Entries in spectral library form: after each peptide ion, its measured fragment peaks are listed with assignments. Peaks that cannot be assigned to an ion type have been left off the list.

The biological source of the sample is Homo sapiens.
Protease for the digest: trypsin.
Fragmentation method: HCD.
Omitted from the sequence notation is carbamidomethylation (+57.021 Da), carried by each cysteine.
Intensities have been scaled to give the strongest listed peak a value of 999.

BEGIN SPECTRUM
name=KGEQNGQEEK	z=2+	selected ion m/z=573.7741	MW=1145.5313
mass/charge,height,Annotation
84.05,96,imm. E-H2O
84.08,894,imm. K-NH3
102.06,156,imm. E
129.10,999,y1-H2O
130.09,269,y1-NH3
147.11,499,y1
258.14,204,y2-H2O
276.16,200,y2
405.20,107,y3
557.27,90,b5
564.76,111,parent-H2O^2
565.26,269,parent-NH3^2
590.29,87,y5
704.32,125,y6
815.35,93,y7-NH3
871.38,110,b8
961.42,75,y8
1000.43,95,b9
1018.43,256,y9
END SPECTRUM
ID confidence: confident

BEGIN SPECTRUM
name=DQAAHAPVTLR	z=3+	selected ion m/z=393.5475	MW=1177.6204
mass/charge,height,Annotation
84.05,262,imm. Q-NH3
86.10,999,imm. L/I
88.04,109,a1
110.07,366,imm. H
112.09,80,imm. R-NH3
175.12,464,y1
244.09,48,b2
280.14,74,internal AAH
288.20,62,y2
389.25,123,y3
585.37,213,y5
656.41,82,y6
END SPECTRUM
ID confidence: confident

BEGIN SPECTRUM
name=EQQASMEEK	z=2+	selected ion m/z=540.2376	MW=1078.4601
mass/charge,height,Annotation
84.05,592,imm. E-H2O
84.08,326,imm. K-NH3
101.07,554,imm. Q
102.06,338,a1
104.05,61,imm. M
129.10,318,y1-H2O
130.09,199,y1-NH3
147.11,319,y1
219.08,73,internal SM
240.10,999,b2-H2O
241.08,127,b2-NH3
257.13,102,internal QQ
258.11,148,b2
258.15,263,y2-H2O
259.09,68,internal EE
261.09,81,internal ME
276.16,416,y2
348.12,83,internal SME
368.16,559,b3-H2O
387.19,270,y3-H2O
402.68,217,y7-H2O^2
405.20,227,y3
439.19,96,b4-H2O
466.71,76,y8-H2O^2
536.24,247,y4
623.27,678,y5
694.31,571,y6
804.36,91,y7-H2O
805.34,376,y7-NH3
822.37,232,y7
END SPECTRUM
ID confidence: confident

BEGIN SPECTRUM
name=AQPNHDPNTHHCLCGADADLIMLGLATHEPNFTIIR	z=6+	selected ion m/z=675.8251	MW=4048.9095
mass/charge,height,Annotation
288.20,50,y2
302.10,43,internal DAD
302.15,61,internal MLG
368.16,63,internal THE
401.29,52,y3
439.19,61,internal ATHE
464.19,137,internal PNHD
502.34,76,y4
563.81,143,y9^2
614.33,100,y10^2
642.60,123,b17^3
649.41,46,y5
649.85,130,y11^2
663.29,162,b6
704.62,345,b19^3
706.40,97,y12^2
734.90,629,y13^2
742.31,63,b20^3
761.84,45,b13^2
791.44,281,y14^2
841.85,51,b14^2
856.96,265,y15^2
860.50,999,y7
870.35,55,b15^2
905.88,86,b16^2
963.39,120,b17^2
989.54,379,y8
998.91,46,b18^2
999.41,63,b18^2 M+1
1047.92,80,b19-NH3^2
1056.42,811,b19^2
1112.97,283,b20^2
1126.60,233,y9
1227.65,114,y10
1298.69,66,y11
END SPECTRUM
ID confidence: confident

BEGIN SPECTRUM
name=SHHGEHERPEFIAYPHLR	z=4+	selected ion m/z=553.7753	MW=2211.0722
mass/charge,height,Annotation
175.12,487,y1
225.10,359,b2
261.66,277,y4^2
288.20,104,y2
344.15,151,b3-H2O
425.26,211,y3
522.32,999,y4
598.77,139,b10^2
672.30,438,b11^2
685.38,164,y5
728.84,290,b12^2
756.42,204,y6
764.36,285,b13^2
925.97,110,y15^2
END SPECTRUM
ID confidence: confident